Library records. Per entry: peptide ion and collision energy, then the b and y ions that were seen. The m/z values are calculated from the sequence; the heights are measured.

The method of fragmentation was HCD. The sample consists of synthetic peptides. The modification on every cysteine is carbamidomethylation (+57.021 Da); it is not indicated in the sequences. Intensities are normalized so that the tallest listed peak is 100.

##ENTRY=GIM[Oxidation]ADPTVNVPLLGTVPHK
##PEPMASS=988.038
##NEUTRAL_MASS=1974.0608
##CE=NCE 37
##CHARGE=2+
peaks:
(147.113,8.8) = y1
(171.113,42.6) = b2
(284.172,15.9) = y2
(318.148,55.7) = b3
(381.224,100.0) = y3
(389.185,10.0) = b4
(480.293,7.7) = y4
(504.212,9.8) = b5
(638.362,16.2) = y6
(751.446,10.3) = y7
(801.381,4.6) = b8
(961.583,69.8) = y9
(1060.651,7.7) = y10
(1174.694,15.2) = y11
(1471.863,22.5) = y14

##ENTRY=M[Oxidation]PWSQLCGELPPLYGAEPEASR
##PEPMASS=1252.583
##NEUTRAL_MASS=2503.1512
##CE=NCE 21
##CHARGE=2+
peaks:
(175.119,4.1) = y1
(262.151,2.7) = y2
(431.175,3.8) = b3
(518.207,3.7) = b4
(559.283,28.5) = y5
(646.265,2.3) = b5
(688.326,6.9) = y6
(759.349,11.1) = b6
(759.363,11.1) = y7
(816.385,22.0) = y8
(919.380,5.5) = b7
(979.448,8.6) = y9
(1105.444,11.7) = b9
(1130.539,9.4) = y20^2
(1189.585,4.9) = y11
(1218.528,67.7) = b10
(1286.638,100.0) = y12
(1315.581,2.5) = b11
(1399.722,8.8) = y13
(1525.718,4.0) = b13
(1585.786,6.1) = y15
(1688.781,5.9) = b14
(1745.803,6.0) = b15
(1745.816,6.0) = y16
(1816.840,3.3) = b16
(1858.900,2.4) = y17
(1945.882,5.7) = b17

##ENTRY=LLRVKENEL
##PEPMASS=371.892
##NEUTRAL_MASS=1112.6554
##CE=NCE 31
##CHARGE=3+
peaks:
(132.102,100.0) = y1
(227.175,49.4) = b2
(370.245,15.4) = b6^2
(383.277,88.1) = b3
(427.266,27.3) = b7^2
(444.251,11.1) = y7^2
(482.345,42.0) = b4
(491.788,39.9) = b8^2
(500.793,14.9) = y8^2
(610.440,26.4) = b5

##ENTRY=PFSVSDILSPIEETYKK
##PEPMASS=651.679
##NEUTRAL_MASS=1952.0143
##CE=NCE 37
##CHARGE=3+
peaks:
(147.113,14.5) = y1
(245.128,33.0) = b2
(275.208,19.1) = y2
(332.160,31.5) = b3
(431.229,13.1) = b4
(438.271,16.2) = y3
(455.748,2.4) = y7^2
(504.274,37.3) = y8^2
(518.261,7.6) = b5
(539.319,20.2) = y4
(547.790,9.9) = y9^2
(633.288,100.0) = b6
(668.361,16.8) = y5
(718.388,13.6) = y12^2
(746.372,25.7) = b7
(797.404,46.9) = y6
(859.456,1.8) = b8
(910.488,26.0) = y7
(928.488,2.7) = y16^2
(946.488,1.8) = b9
(1007.541,57.9) = y8
(1094.573,33.0) = y9
(1207.657,10.0) = y10
(1320.741,1.4) = y11
(1522.800,1.2) = y13

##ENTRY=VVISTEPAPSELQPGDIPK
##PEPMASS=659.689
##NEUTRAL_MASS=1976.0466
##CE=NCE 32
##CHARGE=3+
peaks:
(147.113,9.1) = y1
(199.144,21.6) = b2
(244.166,47.6) = y2
(312.228,5.0) = b3
(313.679,15.0) = y6^2
(357.250,10.0) = y3
(529.298,7.6) = y5
(590.814,9.1) = y11^2
(626.351,100.0) = y6
(629.350,3.4) = b6
(674.859,2.2) = y13^2
(754.409,7.9) = y7
(797.440,6.4) = b8
(867.493,7.0) = y8
(939.496,2.9) = y18^2
(1083.568,4.2) = y10
(1110.568,3.0) = b11
(1180.621,7.4) = y11

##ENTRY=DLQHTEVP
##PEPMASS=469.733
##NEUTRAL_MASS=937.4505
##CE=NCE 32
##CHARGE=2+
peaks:
(116.071,100.0) = y1
(215.139,4.2) = y2
(229.118,3.6) = b2
(298.145,0.6) = b5^2
(357.177,1.3) = b3
(362.667,1.0) = b6^2
(494.236,7.6) = b4
(595.283,9.1) = b5
(724.326,24.6) = b6
(823.394,8.6) = b7